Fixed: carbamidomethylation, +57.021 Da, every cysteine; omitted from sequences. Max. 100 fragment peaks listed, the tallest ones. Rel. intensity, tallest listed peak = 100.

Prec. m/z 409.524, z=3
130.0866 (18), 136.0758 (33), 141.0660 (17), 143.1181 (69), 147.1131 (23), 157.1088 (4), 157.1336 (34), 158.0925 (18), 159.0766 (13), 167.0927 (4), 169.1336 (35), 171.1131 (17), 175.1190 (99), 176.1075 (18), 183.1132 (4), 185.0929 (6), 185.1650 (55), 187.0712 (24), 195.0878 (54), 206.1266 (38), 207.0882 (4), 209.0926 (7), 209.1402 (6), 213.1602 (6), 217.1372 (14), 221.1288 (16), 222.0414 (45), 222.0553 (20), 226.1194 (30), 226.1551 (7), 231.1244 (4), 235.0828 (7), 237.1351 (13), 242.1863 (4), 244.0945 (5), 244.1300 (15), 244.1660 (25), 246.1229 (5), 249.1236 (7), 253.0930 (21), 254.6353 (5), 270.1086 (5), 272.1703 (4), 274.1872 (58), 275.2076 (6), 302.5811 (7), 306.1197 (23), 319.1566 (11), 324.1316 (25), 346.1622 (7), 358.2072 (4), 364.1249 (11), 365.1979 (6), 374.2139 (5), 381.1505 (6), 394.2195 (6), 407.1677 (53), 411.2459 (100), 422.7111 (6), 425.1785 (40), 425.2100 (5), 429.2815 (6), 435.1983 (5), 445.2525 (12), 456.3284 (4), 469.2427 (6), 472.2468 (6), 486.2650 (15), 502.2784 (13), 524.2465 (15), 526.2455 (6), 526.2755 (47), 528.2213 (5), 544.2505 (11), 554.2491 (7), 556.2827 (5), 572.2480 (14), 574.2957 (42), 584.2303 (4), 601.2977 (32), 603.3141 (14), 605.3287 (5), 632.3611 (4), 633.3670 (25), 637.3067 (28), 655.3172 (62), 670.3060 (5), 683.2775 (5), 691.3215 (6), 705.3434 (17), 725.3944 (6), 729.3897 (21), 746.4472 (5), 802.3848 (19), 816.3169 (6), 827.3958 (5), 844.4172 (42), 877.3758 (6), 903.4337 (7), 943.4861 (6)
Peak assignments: y1 175.1190 | y2 274.1872 | y3 411.2459 | y3++ 206.1266 | y4 526.2755 | y5 655.3172 | y6 802.3848 | y7 903.4337 | b2 195.0878 | b3 324.1316 | b4 425.1785 | b5 572.2480 | b7 816.3169 | y1-H2O 157.1088 | y1-NH3 158.0925 | y3-NH3 394.2195 | y4-H2O++ 254.6353 | y5-H2O 637.3067 | y5-H2O++ 319.1566 | b3-H2O 306.1197 | b4-H2O 407.1677 | b6-H2O 683.2775 | a2 167.0927 | a5 544.2505 | int(GE-CO) 159.0766 | int(GE) 187.0712 | int(HV-CO) 209.1402 | int(TF-CO) 221.1288 | int(HV) 237.1351 | int(TF) 249.1236 | int(DH) 253.0930
Possible identities:
1. HGETFEDHVR, 0.99
PTMs: none
Formula: C52H75N17O18
Explained intensity: 47%
Backbone bonds with an ion: 8 of 9
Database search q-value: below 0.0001
From protein: diaminopimelate decarboxylase (KK1_010118, A0A151TUY1)
Residues: 473-482
Likely co-fragmented peptide: AVLVDKDQNPK, 3+, precursor 409.56. Ions: y1 147.1131 | b2 171.1131 | y2 244.1660 | y3 358.2072 | y4 486.2650 | y5 601.2977 | y6 729.3897 | y7 844.4172 | y8 943.4861

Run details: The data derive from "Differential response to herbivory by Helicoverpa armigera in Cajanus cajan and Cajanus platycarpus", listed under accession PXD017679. Biological source: Cajanus cajan. Recorded for this sample: material: leaf. The proteins were cleaved with trypsin. Data acquired on Q Exactive HF.